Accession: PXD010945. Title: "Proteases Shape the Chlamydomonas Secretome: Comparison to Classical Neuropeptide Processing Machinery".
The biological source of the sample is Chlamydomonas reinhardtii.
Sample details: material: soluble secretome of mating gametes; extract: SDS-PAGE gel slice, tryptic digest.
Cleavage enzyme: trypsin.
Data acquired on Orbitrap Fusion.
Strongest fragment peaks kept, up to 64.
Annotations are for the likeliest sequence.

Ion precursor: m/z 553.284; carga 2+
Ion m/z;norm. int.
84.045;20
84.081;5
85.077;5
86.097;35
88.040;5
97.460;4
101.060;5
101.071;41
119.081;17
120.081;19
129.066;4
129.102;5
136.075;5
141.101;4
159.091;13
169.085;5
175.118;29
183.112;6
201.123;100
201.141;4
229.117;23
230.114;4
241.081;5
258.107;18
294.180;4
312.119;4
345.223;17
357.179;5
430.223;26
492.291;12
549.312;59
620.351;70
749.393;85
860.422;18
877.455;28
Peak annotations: 175.118: y1 +R; 345.223: y3 +AV; 492.291: y4 +F; 549.312: y5 +G; 620.351: y6 +A; 749.393: y7 +E; 877.455: y8 +Q; 229.117: b2 +DL; 357.179: b3 +Q; 860.422: y8-NH3; 430.223: y8-H2O++; 88.040: a1; 201.123: a2; 129.066: AG internal; 230.114: QE-CO internal; 258.107: QE internal; 84.045: immonium E-H2O; 86.097: immonium L/I; 101.071: immonium Q; 120.081: immonium F
Likeliest peptide: DLQEAGFAVR
Estimated confidence: 99%
Lower-ranked matches: n/a
PTMs: none
Explained intensity: 87%
Species: Chlamydomonas reinhardtii
Observed mass: 1104.553 Da